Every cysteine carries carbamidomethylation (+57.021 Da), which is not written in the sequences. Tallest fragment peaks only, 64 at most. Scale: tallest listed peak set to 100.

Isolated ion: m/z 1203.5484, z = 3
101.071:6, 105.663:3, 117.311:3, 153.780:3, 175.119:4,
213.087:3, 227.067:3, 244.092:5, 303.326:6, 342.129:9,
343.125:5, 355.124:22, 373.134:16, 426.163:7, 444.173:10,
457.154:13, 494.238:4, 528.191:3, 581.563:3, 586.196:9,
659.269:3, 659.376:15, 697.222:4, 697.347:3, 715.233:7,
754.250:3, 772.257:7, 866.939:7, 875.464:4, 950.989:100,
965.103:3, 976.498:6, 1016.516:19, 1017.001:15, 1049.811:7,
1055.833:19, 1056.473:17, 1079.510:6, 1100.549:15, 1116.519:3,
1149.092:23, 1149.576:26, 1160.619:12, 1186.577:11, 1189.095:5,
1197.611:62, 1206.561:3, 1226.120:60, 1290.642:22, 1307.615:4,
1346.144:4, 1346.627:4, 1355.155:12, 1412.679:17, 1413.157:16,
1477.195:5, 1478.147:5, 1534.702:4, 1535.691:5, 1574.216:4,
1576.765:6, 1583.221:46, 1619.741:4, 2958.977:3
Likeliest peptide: EDQAPDEDEEGPPPAMPARPTATTETTDATAAAVR, confident
PTMs: none
Formula: C148H234N42O61S
Calculated monoisotopic mass: 3607.6220 Da
Precursor mass error: +0.4 ppm
Matched intensity: 75%
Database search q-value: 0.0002
Observed mass: 3607.623 Da
Residues whose order the peaks leave open: E1-Q3, P14-A15, P17-A18, P20-E25, T27-D28, A29-V34
Identified fragments:
101.071:6 imm Q, 105.663:3 unassigned, 117.311:3 unassigned, 153.780:3 unassigned, 175.119:4 y1+,
213.087:3 internal-PD, 227.067:3 b2-H2O+, 244.092:5 internal-DQ, 303.326:6 unassigned, 342.129:9 internal-PDE,
343.125:5 unassigned, 355.124:22 b3-H2O+, 373.134:16 b3+, 426.163:7 b4-H2O+, 444.173:10 b4+,
457.154:13 internal-PDED, 494.238:4 unassigned, 528.191:3 unassigned, 581.563:3 unassigned, 586.196:9 internal-PDEDE,
659.269:3 unassigned, 659.376:15 y7+, 697.222:4 unassigned, 697.347:3 unassigned, 715.233:7 unassigned,
754.250:3 unassigned, 772.257:7 unassigned, 866.939:7 y17++, 875.464:4 y9+, 950.989:100 y19++,
965.103:3 unassigned, 976.498:6 y10+, 1016.516:19 y20++, 1017.001:15 unassigned, 1049.811:7 unassigned,
1055.833:19 unassigned, 1056.473:17 b20-H2O++, 1079.510:6 y32+++, 1100.549:15 y22++, 1116.519:3 unassigned,
1149.092:23 y23++, 1149.576:26 unassigned, 1160.619:12 unassigned, 1186.577:11 unassigned, 1189.095:5 y24-NH3++,
1197.611:62 y24++, 1206.561:3 unassigned, 1226.120:60 y25++, 1290.642:22 y26++, 1307.615:4 unassigned,
1346.144:4 y27-H2O++, 1346.627:4 y27-NH3++, 1355.155:12 y27++, 1412.679:17 y28++, 1413.157:16 unassigned,
1477.195:5 y29++, 1478.147:5 unassigned, 1534.702:4 y30++, 1535.691:5 unassigned, 1574.216:4 y31-H2O++,
1576.765:6 y16+, 1583.221:46 y31++, 1619.741:4 unassigned, 2958.977:3 unassigned

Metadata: The peptides come from proteins digested with trypsin. Fragmented using HCD.